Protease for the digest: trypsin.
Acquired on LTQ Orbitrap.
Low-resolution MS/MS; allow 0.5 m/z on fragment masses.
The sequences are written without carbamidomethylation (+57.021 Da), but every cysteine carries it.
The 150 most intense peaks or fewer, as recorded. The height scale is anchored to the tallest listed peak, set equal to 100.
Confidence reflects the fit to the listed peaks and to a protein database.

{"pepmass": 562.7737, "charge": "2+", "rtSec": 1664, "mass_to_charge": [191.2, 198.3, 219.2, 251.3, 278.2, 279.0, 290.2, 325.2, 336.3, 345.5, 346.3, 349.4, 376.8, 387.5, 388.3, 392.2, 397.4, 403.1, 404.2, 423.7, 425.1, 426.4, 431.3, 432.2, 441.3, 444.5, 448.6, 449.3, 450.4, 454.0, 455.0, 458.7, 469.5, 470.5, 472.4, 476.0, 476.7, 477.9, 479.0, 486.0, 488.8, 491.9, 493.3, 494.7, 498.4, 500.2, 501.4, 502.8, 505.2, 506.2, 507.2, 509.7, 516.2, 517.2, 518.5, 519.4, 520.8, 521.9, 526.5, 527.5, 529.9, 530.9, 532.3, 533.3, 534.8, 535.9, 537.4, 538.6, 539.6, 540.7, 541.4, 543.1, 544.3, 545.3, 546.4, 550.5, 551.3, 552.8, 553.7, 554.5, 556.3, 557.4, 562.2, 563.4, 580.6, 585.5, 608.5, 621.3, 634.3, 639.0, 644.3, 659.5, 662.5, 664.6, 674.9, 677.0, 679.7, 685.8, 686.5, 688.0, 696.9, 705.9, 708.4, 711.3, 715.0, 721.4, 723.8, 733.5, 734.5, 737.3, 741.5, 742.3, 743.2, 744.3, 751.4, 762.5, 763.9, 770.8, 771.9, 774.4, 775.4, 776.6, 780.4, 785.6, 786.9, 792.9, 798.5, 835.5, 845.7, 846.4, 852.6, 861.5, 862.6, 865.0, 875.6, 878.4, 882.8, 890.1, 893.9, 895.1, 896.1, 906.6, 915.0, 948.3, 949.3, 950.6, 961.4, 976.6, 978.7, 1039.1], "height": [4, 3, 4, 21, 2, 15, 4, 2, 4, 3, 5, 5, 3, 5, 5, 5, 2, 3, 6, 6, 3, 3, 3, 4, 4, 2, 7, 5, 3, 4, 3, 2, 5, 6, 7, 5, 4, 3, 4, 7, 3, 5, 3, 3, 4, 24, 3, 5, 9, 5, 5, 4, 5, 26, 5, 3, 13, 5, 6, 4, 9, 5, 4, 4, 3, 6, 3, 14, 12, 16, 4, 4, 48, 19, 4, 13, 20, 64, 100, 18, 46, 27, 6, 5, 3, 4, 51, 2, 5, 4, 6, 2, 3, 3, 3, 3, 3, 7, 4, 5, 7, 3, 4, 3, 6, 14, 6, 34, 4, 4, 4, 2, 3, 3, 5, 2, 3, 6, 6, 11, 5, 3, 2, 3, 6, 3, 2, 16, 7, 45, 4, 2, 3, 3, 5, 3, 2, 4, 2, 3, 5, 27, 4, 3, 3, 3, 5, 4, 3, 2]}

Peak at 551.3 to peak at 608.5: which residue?
Subtraction gives 57.2, which matches the residue mass of glycine (G) (57.0).

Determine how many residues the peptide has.
A total of 11 residues.

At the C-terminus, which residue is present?
That is lysine (K).

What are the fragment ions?
191.2 is a2; 219.2 is b2; 290.2 is b3; 404.2 is b4; 500.2 is b5-NH3; 501.4 is b5-NH3 isotope; 517.2 is b5; 551.3 is y5; 553.7 is precursor-H2O²⁺; 556.3 is b6-H2O; 608.5 is y6; 721.4 is y7; 835.5 is y8; 906.6 is y9

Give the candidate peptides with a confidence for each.
AFANIGSDMAK
Posterior probability: 0.99